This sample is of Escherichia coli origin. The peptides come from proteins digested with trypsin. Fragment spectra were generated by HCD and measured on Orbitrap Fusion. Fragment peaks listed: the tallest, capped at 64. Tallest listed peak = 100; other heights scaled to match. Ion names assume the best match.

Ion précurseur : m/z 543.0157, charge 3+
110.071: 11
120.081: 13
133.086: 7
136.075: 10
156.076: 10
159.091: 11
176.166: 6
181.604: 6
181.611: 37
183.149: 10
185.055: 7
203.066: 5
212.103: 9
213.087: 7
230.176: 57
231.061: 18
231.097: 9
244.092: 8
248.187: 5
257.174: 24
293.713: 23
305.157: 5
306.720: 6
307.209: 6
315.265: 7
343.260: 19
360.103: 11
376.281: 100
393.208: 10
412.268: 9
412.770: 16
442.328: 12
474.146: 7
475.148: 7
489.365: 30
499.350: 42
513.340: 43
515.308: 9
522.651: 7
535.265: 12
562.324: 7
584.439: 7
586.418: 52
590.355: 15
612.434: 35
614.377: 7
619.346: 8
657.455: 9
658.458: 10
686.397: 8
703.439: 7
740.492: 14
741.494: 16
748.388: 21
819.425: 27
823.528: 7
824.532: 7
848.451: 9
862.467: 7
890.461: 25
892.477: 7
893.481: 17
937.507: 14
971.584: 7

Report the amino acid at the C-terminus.
K, lysine.

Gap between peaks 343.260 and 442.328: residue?
The observed gap, 99.068, agrees with the residue mass of valine (V), 99.068.

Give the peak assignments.
376.281 y1+ +K(+229.16)
489.365 y2+ +L
586.418 y3+ +P
293.713 y3++
657.455 y4+ +A
343.260 b1+ +(+229.16)-I
442.328 b2+ +V
499.350 b3+ +G
612.434 b4+ +L
740.492 b5+ +Q
823.528 b6-H2O+
315.265 a1+
584.439 a4+
824.532 b6-H2O+ isotope

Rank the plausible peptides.
#1 (+229.16)-IVGLQTEAPLK(+229.16): firm

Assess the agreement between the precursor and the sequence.
Error in ppm: +8.0 (calculated m/z 543.0113).

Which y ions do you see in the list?
y1, y2, y3 and y4.

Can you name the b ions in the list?
b1, b2, b3, b4 and b5.

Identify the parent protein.
Formate acetyltransferase 1 (pflB, P09373), residues 97 to 107.